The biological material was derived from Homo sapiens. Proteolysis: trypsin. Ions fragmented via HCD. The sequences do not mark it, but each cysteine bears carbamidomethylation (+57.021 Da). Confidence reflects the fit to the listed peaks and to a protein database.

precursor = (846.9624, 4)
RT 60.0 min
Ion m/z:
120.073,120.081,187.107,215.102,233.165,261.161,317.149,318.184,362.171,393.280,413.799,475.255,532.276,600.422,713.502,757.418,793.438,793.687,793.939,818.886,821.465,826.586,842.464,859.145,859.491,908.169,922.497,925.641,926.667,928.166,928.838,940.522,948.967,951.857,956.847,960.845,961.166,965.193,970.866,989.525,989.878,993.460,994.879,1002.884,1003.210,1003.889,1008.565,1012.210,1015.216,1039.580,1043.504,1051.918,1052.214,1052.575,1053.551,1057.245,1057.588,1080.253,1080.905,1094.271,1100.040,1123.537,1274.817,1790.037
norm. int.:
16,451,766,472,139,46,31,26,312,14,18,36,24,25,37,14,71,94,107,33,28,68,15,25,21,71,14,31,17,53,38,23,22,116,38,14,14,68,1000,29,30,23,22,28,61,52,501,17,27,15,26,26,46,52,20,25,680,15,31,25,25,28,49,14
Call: DVFLGMFLYEYARRHPDYSVVLLLRLAK - good
Error: -0.3 ppm | Intensity explained: 83% | Bonds covered: 13 of 27 | Taxon: Homo sapiens | Order not shown by the fragments: D1-V2, Y9-D17, Y18-V20, L24-A27
Interpreted peaks: [(120.081, "imm(F)"), (187.107, "a2"), (215.102, "b2"), (233.165, "int. FL-CO"), (261.161, "int. FL"), (362.171, "b3"), (413.799, "y7^2+"), (475.255, "b4"), (532.276, "b5"), (600.422, "y5"), (713.502, "y6"), (793.438, "y26^4+"), (793.687, "y26^4+ 13C"), (793.939, "y26^4+ 13C2"), (821.465, "y20^3+"), (826.586, "y7"), (842.464, "prec-H2O^4+"), (859.145, "y21^3+"), (908.169, "y22^3+"), (925.641, "y8"), (951.857, "y23^3+"), (970.866, "y24^3+"), (1008.565, "y25^3+"), (1057.588, "y26^3+"), (1080.253, "b27^3+"), (1274.817, "y11")]